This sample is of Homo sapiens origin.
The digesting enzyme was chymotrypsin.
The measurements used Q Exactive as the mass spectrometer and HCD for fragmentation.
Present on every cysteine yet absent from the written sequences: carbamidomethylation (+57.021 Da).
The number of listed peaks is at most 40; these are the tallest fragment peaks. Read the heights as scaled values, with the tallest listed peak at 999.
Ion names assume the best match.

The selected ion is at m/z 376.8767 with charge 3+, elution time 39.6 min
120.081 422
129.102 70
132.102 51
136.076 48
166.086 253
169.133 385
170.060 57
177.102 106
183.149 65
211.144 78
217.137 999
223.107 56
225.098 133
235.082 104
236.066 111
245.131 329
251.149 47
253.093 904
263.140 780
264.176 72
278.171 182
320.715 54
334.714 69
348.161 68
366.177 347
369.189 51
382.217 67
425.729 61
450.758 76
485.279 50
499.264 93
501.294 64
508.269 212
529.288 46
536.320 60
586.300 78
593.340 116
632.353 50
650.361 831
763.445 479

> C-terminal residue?
Phenylalanine (F).

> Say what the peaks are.
F immonium 120.08; y1 166.09; b3 366.18; b8++ 425.73; y8++ 450.76; y9-H2O++ 499.26; y9++ 508.27; y4 536.32; y5 593.34; y6-H2O 632.35; y6 650.36; y7 763.45

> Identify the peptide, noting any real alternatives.
  LDHIGGTRLF: 0.99

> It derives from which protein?
Protein yippee-like 5 (YPEL5, P62699), residues 6 to 15.

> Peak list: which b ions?
b3 and b8.

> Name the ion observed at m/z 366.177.
The peak at m/z 366.177 is assigned to b3, which represents the first 3 residues (LDH), charge 1+.

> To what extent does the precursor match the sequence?
Calculated m/z: 376.8769; error: -0.4 ppm.